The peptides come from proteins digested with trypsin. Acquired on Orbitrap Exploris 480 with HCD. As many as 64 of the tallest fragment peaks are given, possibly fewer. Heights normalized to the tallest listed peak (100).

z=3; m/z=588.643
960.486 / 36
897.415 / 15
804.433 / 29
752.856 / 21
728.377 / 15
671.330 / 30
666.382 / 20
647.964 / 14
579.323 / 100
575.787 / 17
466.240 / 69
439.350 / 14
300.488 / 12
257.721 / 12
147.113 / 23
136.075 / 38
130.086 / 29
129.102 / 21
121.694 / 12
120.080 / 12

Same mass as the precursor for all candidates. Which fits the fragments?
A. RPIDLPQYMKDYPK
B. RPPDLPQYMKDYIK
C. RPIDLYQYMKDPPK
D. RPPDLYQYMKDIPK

Answer: B, RPPDLPQYMKDYIK. Matching b and y ions: 1 for A, 8 for B, 1 for C and 3 for D.

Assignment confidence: near certain, 99%
Peak labels:
147.113 → y1
666.382 → y5
960.486 → y7
466.240 → b4
579.323 → b5
804.433 → b7
671.330 → b11++
752.856 → b12++
129.102 → y1-H2O
130.086 → y1-NH3
136.075 → imm Y